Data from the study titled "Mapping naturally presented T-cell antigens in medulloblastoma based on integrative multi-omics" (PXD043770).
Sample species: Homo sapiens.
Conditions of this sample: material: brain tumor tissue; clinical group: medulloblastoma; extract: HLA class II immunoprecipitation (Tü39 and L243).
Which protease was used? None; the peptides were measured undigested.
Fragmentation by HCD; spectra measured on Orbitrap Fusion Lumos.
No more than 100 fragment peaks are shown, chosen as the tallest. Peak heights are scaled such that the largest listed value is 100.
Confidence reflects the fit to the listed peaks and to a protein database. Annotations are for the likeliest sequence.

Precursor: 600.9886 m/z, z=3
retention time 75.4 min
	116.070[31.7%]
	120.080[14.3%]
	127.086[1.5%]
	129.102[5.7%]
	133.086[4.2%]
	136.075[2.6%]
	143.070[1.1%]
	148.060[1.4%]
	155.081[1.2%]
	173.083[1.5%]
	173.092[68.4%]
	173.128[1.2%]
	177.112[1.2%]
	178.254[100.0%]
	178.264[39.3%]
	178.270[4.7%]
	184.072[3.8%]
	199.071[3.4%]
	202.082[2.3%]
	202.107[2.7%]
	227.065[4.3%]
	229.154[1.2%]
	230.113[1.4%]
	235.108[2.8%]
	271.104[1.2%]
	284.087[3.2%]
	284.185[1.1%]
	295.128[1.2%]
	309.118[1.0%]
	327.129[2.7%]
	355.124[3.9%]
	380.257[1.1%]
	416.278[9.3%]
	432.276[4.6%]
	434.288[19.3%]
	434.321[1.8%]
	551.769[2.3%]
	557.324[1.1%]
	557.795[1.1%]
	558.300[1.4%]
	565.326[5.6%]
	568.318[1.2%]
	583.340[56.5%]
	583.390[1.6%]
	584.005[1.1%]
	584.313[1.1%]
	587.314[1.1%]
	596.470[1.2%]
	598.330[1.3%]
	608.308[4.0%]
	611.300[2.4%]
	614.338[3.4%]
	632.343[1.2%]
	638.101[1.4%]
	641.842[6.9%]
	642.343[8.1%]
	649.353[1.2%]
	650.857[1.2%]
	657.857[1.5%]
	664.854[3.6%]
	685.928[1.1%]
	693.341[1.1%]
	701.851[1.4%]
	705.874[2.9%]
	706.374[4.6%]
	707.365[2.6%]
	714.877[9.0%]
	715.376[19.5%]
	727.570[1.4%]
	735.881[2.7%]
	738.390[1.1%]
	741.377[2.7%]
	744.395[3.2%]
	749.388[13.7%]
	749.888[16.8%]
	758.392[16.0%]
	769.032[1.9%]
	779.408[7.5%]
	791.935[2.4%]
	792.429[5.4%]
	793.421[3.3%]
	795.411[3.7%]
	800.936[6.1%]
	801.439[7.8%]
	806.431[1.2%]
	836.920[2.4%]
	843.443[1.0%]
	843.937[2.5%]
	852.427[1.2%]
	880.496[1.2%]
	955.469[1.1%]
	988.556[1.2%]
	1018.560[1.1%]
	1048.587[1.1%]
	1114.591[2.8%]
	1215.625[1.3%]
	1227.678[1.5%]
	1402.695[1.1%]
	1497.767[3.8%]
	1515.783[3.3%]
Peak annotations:
  116.07 y1 +P
  173.09 y2 +G
  758.39 y8
  611.30 b5
  880.50 b7 +LR
  1114.59 b9 +YA
  557.80 b9++
  1227.68 b10 +L
  614.34 b10++
  657.86 b11++ +S
  714.88 b12++ +N
  1515.78 b13 +S
  843.44 b15++ +IG
  155.08 y2-H2O
  741.38 y8-NH3
  587.31 y11-NH3++
  706.37 b6-H2O
  707.37 b6-NH3
  649.35 b11-NH3++
  705.87 b12-H2O++
  1497.77 b13-H2O
  749.39 b13-H2O++
  749.89 b13-NH3++
  806.43 b14-NH3++
  136.08 immonium Y
  558.30 b9++ M+1
Leading candidate: [Gln->pyro-Glu]-QEEKILRYALSNSIGP
Posterior probability: 0.99
Next best: nothing close
Formula: C80H129N21O26
Precursor mass error: +1.2 ppm
Explained intensity: 32%
Species: Homo sapiens
Precursor neutral mass: 1799.944 Da